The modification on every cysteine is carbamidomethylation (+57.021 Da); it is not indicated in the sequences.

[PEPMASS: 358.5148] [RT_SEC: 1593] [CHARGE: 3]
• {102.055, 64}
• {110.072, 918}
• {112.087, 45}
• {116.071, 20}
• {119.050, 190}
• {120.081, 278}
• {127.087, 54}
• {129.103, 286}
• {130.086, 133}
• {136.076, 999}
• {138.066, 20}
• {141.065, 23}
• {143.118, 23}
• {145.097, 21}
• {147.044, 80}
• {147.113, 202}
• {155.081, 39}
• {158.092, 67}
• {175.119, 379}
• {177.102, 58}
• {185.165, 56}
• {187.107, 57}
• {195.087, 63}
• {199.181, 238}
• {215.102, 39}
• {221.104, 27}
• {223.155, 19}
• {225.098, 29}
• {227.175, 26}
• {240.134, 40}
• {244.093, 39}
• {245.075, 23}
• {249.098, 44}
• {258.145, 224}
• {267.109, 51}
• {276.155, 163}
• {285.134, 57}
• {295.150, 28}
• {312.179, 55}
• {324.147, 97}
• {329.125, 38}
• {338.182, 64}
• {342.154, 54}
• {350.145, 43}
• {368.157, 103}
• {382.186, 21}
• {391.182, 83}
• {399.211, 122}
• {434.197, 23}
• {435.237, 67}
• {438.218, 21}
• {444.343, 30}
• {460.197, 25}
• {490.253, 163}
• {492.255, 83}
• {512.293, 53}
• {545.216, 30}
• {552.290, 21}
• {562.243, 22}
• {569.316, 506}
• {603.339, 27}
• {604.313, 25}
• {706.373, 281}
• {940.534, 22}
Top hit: YGFHGISHR
Match confidence: confident, 99%
PTMs: none; Precursor mass error: +2.1 ppm; Bonds covered: 6 of 8; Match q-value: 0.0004; Measured neutral mass: 1072.523 Da; Order not fixed by the main ion series: Y1-F3
Ions assigned: {"immonium H": 110.072, "immonium R-NH3": 112.087, "immonium F": 120.081, "immonium Y": 136.076, "y1-NH3": 158.092, "y1": 175.119, "internal HG": 195.087, "internal SH": 225.098, "internal GIS-H2O": 240.134, "internal GIS": 258.145, "y5-H2O++": 276.155, "internal FH": 285.134, "y2-NH3": 295.150, "y2": 312.179, "internal ISH": 338.182, "internal GFH": 342.154, "b3-H2O": 350.145, "b3": 368.157, "y3-NH3": 382.186, "y3": 399.211, "y4": 512.293, "y5-NH3": 552.290, "b5": 562.243, "y5": 569.316, "y6": 706.373}

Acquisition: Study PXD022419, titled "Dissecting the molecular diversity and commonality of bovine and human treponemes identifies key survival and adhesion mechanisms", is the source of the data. Digested with trypsin. Spectra were acquired on Q Exactive.